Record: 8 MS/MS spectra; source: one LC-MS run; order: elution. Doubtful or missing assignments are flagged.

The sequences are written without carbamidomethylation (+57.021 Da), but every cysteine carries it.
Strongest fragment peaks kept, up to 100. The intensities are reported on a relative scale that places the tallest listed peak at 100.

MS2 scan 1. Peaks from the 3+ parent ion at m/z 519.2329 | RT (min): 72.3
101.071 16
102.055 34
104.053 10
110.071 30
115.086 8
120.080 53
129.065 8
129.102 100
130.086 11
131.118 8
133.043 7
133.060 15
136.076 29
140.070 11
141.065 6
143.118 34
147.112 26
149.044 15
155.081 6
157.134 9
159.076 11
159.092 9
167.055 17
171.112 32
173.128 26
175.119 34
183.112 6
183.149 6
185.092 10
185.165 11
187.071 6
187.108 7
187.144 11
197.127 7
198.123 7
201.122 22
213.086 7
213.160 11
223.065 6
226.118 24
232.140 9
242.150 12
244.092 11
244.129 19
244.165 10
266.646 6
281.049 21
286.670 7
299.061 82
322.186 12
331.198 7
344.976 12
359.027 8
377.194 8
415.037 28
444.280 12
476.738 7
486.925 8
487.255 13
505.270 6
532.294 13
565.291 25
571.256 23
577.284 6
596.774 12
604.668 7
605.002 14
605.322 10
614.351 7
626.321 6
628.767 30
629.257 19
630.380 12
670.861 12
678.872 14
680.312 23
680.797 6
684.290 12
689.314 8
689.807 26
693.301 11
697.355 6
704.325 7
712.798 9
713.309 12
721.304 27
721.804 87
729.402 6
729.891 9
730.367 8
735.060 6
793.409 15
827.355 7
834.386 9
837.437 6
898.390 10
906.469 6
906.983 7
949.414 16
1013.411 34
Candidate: IGEN(+0.98)KDAM(+15.99)DGWFR (99%)
Explained intensity: 35% | Bonds covered: 11 of 12 | Neutral mass: 1554.677 Da | Stretches of unproven order: G10-W11
Peaks accounted for: 721.804 y(12)^2 | 120.080 F immonium | 1013.411 y(8) | 102.055 E immonium | 143.118 a(2) | 175.119 y(1) | 171.112 b(2) | 628.767 y(10)^2 | 689.807 y(12)-CH4SO^2 | 565.291 y(4) | 571.256 y(9)^2 | 680.312 y(5) | 949.414 y(8)-CH4SO | 684.290 y(11)-H2O^2 | 596.774 y(10)-CH4SO^2 | 322.186 y(2) | 693.301 y(11)^2 | 898.390 y(7) | 104.053 M immonium | 159.092 W immonium | 712.798 y(12)-H2O^2 | 834.386 y(7)-CH4SO | 827.355 y(6)

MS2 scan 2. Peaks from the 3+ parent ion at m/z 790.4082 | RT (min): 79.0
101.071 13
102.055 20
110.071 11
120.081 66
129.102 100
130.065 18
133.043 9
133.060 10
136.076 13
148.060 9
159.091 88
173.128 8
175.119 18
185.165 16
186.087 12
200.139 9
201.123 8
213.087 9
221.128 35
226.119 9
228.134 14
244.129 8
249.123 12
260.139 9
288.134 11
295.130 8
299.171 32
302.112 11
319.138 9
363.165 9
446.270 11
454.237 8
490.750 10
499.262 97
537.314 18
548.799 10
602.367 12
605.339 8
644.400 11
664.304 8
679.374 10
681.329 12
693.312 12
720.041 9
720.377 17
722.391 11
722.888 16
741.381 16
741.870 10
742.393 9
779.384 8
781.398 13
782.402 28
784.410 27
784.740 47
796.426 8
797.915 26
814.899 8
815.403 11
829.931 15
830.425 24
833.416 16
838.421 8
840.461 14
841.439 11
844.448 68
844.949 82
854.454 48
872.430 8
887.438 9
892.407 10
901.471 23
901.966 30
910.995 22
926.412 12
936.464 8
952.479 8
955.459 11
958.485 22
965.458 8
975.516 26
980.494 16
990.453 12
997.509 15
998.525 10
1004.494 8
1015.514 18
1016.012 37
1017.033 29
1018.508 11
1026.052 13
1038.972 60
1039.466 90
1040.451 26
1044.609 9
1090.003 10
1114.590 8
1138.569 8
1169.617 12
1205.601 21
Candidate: LNALKPDNRIESEGGLIETWN (90%)
Explained intensity: 26% | Bonds covered: 8 of 20 | Neutral mass: 2368.203 Da | Peptide ends: one end was not made by the enzyme | Stretches of unproven order: L1-N2, L4-G15
Peaks accounted for: 499.262 DNRI internal | 159.091 W immonium | 854.454 b(16)^2 | 784.740 precursor-H2O^3 13C | 299.171 b(3) | 1017.033 b(19)-H2O^2 | 784.410 precursor-H2O^3 | 797.915 b(15)^2 | 975.516 b(18)^2 | 910.995 b(17)^2 | 102.055 E immonium | 228.134 b(2) | 302.112 y(2)-NH3 | 133.060 y(1) | 319.138 y(2) | 200.139 a(2)

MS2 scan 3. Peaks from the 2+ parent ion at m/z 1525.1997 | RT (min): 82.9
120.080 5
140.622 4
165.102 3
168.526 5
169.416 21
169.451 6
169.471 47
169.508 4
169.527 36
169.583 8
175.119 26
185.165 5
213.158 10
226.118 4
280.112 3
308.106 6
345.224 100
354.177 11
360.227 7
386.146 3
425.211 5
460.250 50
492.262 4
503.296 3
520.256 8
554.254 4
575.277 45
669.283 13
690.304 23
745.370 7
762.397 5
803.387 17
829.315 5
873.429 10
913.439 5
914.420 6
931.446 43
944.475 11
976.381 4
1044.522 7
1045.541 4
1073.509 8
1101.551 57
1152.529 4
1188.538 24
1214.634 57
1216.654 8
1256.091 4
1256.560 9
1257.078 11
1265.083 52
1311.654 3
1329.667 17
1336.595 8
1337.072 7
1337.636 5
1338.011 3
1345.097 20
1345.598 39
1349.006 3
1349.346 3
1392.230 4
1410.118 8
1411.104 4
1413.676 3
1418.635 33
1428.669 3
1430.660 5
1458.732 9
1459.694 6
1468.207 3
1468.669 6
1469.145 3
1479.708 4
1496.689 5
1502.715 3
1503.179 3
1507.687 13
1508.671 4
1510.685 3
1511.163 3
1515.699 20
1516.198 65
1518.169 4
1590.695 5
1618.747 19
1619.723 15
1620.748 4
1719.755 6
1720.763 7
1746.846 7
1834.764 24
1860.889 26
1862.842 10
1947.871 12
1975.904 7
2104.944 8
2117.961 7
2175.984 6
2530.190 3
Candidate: LVFCPQQAEDNKCEDIGIQIDDDGIR with an M+1 precursor (99%)
Explained intensity: 77% | Bonds covered: 22 of 25 | Neutral mass: 3048.385 Da (M+1 peak) | Stretches of unproven order: L1-V2, P5-Q6, G24-I25
Peaks accounted for: 345.224 y(3) | 1516.198 precursor-NH3^2 | 1214.634 y(11) | 1101.551 y(10) | 1265.083 y(22)^2 | 460.250 y(4) | 575.277 y(5) | 931.446 y(8) | 1345.598 y(23)^2 13C | 1418.635 y(24)^2 | 1860.889 y(16) | 175.119 y(1) | 1188.538 b(10) | 1834.764 b(15) | 690.304 y(6) | 1345.097 y(23)^2 | 1515.699 precursor-H2O^2 | 1618.747 y(14) | 803.387 y(7) | 1329.667 y(12) | 669.283 PQQAED internal | 1947.871 b(16) | 944.475 b(8) | 354.177 PQQ internal | 873.429 b(7) | 213.158 b(2) | 1458.732 y(13) | 1256.560 y(22)-NH3^2 | 1073.509 b(9) | 1336.595 y(23)-NH3^2 | 520.256 b(4) | 1410.118 y(24)-NH3^2 | 2104.944 y(18) | 360.227 b(3) | 1044.522 y(9) | 1746.846 y(15) | 1975.904 y(17) | 2117.961 b(18) | 1720.763 b(14) 13C | 745.370 b(6) | 2175.984 y(19) | 308.106 FC internal | 1719.755 b(14) | 914.420 y(8)-NH3 | 1590.695 b(13) | 1430.660 b(12) | 425.211 PQQA internal | 185.165 a(2) | 120.080 F immonium | 913.439 y(8)-H2O | 226.118 PQ internal | 1256.091 y(22)-H2O^2 | 492.262 a(4) | 554.254 PQQAE internal | 1152.529 y(20)^2 | 386.146 CPQ internal | 1311.654 y(12)-H2O | 1428.669 b(25)-H2O^2 | 280.112 FC-CO internal

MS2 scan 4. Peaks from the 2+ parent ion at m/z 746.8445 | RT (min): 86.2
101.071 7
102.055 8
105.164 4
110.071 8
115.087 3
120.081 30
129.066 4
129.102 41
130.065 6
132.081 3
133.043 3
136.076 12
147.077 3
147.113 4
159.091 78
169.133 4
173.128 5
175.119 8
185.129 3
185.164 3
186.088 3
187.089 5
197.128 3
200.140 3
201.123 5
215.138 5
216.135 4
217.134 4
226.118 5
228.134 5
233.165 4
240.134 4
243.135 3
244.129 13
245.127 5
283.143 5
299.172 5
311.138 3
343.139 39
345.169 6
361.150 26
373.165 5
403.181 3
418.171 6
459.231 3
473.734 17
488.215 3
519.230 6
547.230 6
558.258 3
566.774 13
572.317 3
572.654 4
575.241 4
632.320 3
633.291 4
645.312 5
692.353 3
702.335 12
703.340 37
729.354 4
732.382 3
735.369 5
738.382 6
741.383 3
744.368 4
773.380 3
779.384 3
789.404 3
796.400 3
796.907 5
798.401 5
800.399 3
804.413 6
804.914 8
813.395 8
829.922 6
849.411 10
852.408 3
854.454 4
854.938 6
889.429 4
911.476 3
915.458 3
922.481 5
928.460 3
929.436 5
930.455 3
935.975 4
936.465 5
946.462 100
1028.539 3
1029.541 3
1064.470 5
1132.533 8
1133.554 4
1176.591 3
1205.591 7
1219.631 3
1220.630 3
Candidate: SSWWPFGGESKPQ (99%)
Explained intensity: 53% | Bonds covered: 7 of 12 | Neutral mass: 1491.674 Da | Peptide ends: one end was not made by the enzyme | Stretches of unproven order: S1-W3, G8-K11
Peaks accounted for: 946.462 y(9) | 159.091 W immonium | 343.139 b(3)-H2O | 120.081 F immonium | 361.150 b(3) | 473.734 y(9)^2 | 244.129 y(2) | 566.774 y(10)^2 | 702.335 y(7) | 849.411 y(8) | 102.055 E immonium | 1132.533 y(10) | 101.071 Q immonium | 345.169 WW-CO internal | 519.230 a(4) | 547.230 b(4) | 373.165 WW internal | 245.127 PF internal | 645.312 y(6) | 929.436 y(9)-NH3 | 226.118 y(2)-H2O | 129.066 y(1)-H2O | 575.241 PFGGES internal | 217.134 PF-CO internal | 216.135 SK internal | 488.215 PFGGE internal | 147.077 y(1) | 558.258 y(10)-NH3^2 | 928.460 y(9)-H2O

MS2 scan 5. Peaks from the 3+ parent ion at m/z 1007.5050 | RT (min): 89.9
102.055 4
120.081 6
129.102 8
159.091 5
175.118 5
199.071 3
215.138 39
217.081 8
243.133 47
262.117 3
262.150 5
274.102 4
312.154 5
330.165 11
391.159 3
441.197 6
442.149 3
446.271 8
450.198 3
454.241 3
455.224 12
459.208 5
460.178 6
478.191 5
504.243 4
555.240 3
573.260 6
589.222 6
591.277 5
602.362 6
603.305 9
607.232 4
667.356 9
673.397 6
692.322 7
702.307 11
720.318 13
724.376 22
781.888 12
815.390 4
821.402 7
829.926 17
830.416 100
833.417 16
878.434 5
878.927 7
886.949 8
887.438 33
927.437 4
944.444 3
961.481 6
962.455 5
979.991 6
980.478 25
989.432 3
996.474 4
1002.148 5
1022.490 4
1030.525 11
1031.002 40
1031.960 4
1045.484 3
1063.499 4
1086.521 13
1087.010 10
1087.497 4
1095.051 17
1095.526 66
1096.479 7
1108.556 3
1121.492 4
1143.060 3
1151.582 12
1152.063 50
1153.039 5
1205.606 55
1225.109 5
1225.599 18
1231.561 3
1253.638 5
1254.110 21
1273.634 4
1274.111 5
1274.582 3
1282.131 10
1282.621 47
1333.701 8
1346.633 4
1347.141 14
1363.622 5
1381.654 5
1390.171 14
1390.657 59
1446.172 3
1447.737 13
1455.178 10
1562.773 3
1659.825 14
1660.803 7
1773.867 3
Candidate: no confident match
Neutral mass: 3019.493 Da

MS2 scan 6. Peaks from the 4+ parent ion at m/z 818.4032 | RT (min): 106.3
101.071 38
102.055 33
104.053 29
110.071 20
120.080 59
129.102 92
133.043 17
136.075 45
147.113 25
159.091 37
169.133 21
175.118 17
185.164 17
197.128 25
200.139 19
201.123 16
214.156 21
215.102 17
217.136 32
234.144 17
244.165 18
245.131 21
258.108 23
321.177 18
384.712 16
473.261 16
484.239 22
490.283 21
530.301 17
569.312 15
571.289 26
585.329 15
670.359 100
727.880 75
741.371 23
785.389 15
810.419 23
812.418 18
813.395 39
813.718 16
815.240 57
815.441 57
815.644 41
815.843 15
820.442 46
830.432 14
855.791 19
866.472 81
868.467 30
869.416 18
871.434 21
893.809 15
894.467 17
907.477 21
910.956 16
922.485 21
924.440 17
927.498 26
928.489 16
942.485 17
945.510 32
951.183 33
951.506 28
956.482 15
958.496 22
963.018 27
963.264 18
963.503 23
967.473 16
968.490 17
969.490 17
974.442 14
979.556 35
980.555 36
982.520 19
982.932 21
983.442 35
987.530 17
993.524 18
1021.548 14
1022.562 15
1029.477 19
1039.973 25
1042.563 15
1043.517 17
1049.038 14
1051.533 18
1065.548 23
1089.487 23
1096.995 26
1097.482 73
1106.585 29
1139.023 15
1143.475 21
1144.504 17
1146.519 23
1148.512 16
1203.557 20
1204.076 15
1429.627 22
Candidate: TPLMQVPVLVDLN(+0.98)GNHLWVNCEQQYSSK (70%); or TPLMQVPVLVDLNGN(+0.98)HLWVNCEQQYSSK (15%); or other (15%)
Localization is not certain.
Neutral mass: 3269.584 Da
Peaks accounted for, assuming the first: 670.359 b(6) | 129.102 y(1)-H2O | 866.472 b(8) | 136.075 Y immonium | 101.071 Q immonium | 159.091 W immonium | 980.555 b(9) 13C | 983.442 y(16)^2 13C | 979.556 b(9) | 102.055 E immonium | 104.053 M immonium | 1096.995 y(18)^2 | 571.289 b(5) | 147.113 y(1) | 1146.519 y(19)^2 | 484.239 y(4) | 1143.475 y(9) | 982.932 y(16)^2 | 110.071 H immonium | 321.177 y(3) | 234.144 y(2) | 133.043 C(cam) immonium | 569.312 PLMQV internal

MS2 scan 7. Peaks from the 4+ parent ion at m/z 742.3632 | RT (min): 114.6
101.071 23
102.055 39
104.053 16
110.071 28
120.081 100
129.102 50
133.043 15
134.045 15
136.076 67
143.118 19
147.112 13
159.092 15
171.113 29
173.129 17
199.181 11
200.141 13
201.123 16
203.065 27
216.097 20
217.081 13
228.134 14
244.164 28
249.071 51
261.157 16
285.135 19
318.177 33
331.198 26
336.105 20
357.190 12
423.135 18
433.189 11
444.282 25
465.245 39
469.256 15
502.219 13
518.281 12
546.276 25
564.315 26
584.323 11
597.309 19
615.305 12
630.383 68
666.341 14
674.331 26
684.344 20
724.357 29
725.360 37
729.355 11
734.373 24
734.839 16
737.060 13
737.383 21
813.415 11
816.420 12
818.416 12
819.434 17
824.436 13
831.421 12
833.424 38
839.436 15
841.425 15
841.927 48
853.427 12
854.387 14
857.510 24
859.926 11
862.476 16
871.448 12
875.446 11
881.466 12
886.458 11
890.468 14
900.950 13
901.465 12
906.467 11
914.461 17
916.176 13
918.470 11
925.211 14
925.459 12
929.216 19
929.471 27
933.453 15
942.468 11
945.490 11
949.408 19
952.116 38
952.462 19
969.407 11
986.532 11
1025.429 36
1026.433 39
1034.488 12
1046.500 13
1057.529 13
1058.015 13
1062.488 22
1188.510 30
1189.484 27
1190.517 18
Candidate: LGDTDLFAKIEKDFALYGDECVFGGGK with an M+1 precursor (90%)
Explained intensity: 31% | Bonds covered: 11 of 26 | Neutral mass: 2965.424 Da (M+1 peak) | Stretches of unproven order: L1-G2, D3-D5, F7-L16, G18-E20
Peaks accounted for: 120.081 F immonium | 136.076 Y immonium | 129.102 y(1)-H2O | 465.245 y(5) | 102.055 E immonium | 1026.433 y(10) 13C | 725.360 y(7) 13C | 1025.429 y(10) | 318.177 y(4) | 1188.510 y(11) | 724.357 y(7) | 171.113 b(2) | 564.315 y(6) | 143.118 a(2) | 261.157 y(3) | 133.043 C(cam) immonium | 1058.015 y(19)-H2O^2 | 502.219 b(5) | 147.112 y(1) | 615.305 b(6)

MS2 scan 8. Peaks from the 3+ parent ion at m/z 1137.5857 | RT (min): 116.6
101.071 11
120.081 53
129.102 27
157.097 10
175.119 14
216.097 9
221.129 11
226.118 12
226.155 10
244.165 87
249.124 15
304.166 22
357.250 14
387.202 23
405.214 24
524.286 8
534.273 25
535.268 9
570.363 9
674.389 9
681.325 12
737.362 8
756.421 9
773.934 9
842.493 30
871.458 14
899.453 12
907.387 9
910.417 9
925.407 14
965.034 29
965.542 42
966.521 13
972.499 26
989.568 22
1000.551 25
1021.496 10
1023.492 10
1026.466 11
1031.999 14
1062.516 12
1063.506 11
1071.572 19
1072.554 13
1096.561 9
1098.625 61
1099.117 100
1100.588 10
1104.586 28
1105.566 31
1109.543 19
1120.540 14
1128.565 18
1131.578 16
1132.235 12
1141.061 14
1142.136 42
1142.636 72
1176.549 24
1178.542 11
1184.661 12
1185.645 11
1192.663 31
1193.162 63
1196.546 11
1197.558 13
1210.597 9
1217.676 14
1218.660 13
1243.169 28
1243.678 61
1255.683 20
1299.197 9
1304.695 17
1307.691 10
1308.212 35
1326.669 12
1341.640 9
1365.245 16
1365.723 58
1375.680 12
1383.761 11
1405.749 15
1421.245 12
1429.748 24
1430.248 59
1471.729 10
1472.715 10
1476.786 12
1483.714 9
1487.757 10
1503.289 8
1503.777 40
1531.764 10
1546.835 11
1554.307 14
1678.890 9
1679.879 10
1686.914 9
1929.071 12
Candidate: GVFTFEDETTSPVAPATLYKALVTDADNVIPK with an M+1 precursor (99%)
Explained intensity: 53% | Bonds covered: 23 of 31 | Neutral mass: 3409.735 Da (M+1 peak) | Stretches of unproven order: G1-V2, P12-V13, P15-L18, A26-D27, N28-V29, P31-K32
Peaks accounted for: 244.165 y(2) | 1142.636 y(22)^2 13C | 1193.162 y(23)^2 13C | 1098.625 y(21)^2 | 1243.678 y(24)^2 13C | 1430.248 y(27)^2 13C | 120.081 F immonium | 1142.136 y(22)^2 | 965.542 y(18)^2 13C | 1192.663 y(23)^2 | 965.034 y(18)^2 | 1243.169 y(24)^2 | 129.102 a(2) | 972.499 y(9) | 1000.551 y(19)^2 | 534.273 b(5)-H2O | 405.214 b(4) | 1429.748 y(27)^2 | 387.202 b(4)-H2O | 304.166 b(3) | 1255.683 y(12) | 1071.572 y(10) | 1131.578 precursor-NH3^3 | 357.250 y(3) | 925.407 b(8) | 871.458 y(8) | 1929.071 y(18) | 1184.661 y(11) | 1421.245 y(27)-NH3^2 | 681.325 b(6) | 1383.761 y(13) | 1546.835 y(14) | 1307.691 y(25)^2 | 226.155 y(2)-H2O | 157.097 b(2) | 907.387 b(8)-H2O | 756.421 y(7) | 570.363 y(5) | 1299.197 y(25)-NH3^2 | 773.934 y(14)^2 | 674.389 PATLYK internal | 1503.289 y(28)^2

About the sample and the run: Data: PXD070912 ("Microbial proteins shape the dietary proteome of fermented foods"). Conditions of this sample: material: tempeh; extract: SDS lysate, S-Trap tryptic peptides. Enzymatic digestion was performed using trypsin. Data were collected with HCD fragmentation on Orbitrap Exploris 480.